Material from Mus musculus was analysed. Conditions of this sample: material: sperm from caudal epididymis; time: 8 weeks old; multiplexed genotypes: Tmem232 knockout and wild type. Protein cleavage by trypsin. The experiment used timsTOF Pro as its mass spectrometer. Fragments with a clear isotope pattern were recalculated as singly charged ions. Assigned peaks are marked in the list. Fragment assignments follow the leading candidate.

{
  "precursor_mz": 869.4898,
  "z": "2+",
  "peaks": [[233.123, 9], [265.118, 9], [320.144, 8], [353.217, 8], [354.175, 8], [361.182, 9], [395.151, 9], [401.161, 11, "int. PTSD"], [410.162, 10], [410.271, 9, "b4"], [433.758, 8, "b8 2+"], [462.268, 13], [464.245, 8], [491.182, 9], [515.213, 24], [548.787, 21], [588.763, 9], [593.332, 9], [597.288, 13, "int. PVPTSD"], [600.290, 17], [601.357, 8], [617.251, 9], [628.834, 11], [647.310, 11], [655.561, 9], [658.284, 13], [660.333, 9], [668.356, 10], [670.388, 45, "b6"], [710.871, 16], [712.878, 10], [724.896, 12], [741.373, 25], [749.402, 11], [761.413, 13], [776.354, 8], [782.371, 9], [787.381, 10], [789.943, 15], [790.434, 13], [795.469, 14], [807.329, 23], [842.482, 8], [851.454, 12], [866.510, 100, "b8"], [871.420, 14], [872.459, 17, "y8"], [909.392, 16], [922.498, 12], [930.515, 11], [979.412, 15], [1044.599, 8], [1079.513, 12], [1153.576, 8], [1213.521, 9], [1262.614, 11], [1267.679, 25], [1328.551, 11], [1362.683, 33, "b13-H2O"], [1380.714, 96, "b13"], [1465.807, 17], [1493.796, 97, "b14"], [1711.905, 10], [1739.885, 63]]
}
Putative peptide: APLKPYPVPTSDNILI
Estimated confidence: 60%
Next best: none
Measured neutral mass: 1736.965 Da